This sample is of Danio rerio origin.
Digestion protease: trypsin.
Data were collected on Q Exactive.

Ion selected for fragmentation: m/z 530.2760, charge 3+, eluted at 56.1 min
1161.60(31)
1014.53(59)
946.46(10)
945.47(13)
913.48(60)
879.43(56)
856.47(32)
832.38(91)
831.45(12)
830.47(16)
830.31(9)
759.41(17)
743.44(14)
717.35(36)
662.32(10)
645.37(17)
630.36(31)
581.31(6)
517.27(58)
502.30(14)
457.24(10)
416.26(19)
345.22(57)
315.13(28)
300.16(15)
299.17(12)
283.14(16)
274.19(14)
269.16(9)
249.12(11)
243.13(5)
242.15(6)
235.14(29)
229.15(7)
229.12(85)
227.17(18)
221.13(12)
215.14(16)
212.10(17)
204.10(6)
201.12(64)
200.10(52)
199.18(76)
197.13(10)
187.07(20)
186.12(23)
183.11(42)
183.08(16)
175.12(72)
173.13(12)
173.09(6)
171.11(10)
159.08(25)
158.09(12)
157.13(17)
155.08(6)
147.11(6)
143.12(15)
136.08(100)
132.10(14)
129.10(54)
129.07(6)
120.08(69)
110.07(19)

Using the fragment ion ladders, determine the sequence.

Precursor m/z 530.2760 at 3+ works out to 1587.806 Da neutral mass.

y ladder, read from the C-terminal end, beginning with water plus a proton (19.018):
y1 175.12: +156.10 = R
y2 274.19: +99.07 = V
y3 345.22: +71.03 = A
y5 517.27: +172.05 = a gap (could be D + G, in either order)
y6 645.37: +128.10 = K
y7 759.41: +114.04 = N
y8 856.47: +97.06 = P
y9 913.48: +57.01 = G
y10 1014.53: +101.05 = T
y11 1161.60: +147.07 = F
From the final y ion to the full peptide (MH+): 427.21 = an unread stretch

From the N-terminus, the b series, with one proton (1.007) as its origin:
b2 229.12: +228.11 = a gap (could be D + L/I, or E + V, or M + P, in either order)
b3 300.16: +71.04 = A

Across the two ladders, b 300.16 to the complement of y 1161.60: 128.06 = Q

That gives <228.11>AQFTGPNK<172.05>AVR; these steps do not settle the rest.

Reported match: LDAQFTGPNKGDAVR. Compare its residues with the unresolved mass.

The gap of 228.11 is LD, calculated 228.111.
The gap of 172.05 is GD, calculated 172.048.
The whole peptide comes to 1587.801 Da, against 1587.806 measured.

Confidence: confident
Peak identities: 120.08 [imm F]; 158.09 [y(1)-17]; 175.12 [y(1)]; 201.12 [a(2)]; 229.12 [b(2)]; 274.19 [y(2)]; 300.16 [b(3)]; 315.13 [int. DAQ]; 345.22 [y(3)]; 457.24 [y(9)^2]; 517.27 [y(5)]; 581.31 [y(11)^2]; 645.37 [y(6)]; 759.41 [y(7)]; 856.47 [y(8)]; 913.48 [y(9)]; 1014.53 [y(10)]; 1161.60 [y(11)]
Likely also present: LLDGEDIQR, 2+, precursor 529.78. Ions: 227.17 [b(2)]; 416.26 [y(3)]; 717.35 [y(6)]; 832.38 [y(7)]; 945.47 [y(8)]